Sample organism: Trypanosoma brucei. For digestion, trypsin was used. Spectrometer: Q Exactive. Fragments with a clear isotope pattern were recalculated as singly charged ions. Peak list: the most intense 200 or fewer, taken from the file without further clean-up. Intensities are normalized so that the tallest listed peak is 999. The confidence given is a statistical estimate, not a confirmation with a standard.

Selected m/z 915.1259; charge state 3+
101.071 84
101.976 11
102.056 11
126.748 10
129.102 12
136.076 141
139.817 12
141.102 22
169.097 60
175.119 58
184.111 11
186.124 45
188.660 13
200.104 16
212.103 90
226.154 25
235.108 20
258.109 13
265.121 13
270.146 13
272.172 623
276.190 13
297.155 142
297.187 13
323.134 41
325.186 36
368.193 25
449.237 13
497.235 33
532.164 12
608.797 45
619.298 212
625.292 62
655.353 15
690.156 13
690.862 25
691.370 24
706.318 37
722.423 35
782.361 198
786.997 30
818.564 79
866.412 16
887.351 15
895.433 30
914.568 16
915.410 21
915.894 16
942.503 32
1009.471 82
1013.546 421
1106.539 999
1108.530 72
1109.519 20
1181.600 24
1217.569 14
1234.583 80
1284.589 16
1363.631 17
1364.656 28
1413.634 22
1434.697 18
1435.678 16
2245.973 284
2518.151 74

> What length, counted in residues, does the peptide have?
It has 25 residues.

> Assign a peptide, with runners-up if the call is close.
KPNPATIYGAPAQAEQPNLYGC[Carbamidomethyl]NIR
Certainty: almost certain, 99%

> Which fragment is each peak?
y1: 175.119
y5: 619.298
y6: 782.361
y7: 895.433
y8: 1009.471
y9: 1106.539
y10: 1234.583
y11: 1363.631
y12: 1434.697
b2: 226.154
b7: 722.423
b9: 942.503
b10: 1013.546
b13^2: 655.353
b14^2: 690.862
y10-NH3: 1217.569
y20-H2O^2: 1109.519
int(PA-CO): 141.102
int(PA): 169.097
int(AQ): 200.104
int(PN): 212.103
int(EQ): 258.109
int(PAT): 270.146
int(PAQ): 297.155
int(PNL): 325.186
int(APAQ): 368.193
int(ATIY): 449.237
int(PAQAE): 497.235
int(PAQAEQ): 625.292
Q immonium: 101.071
E immonium: 102.056
Y immonium: 136.076

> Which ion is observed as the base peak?
The annotation at m/z 1106.539 is y9, which stands for the last 9 residues (PNLYGCNIR), charge 1+.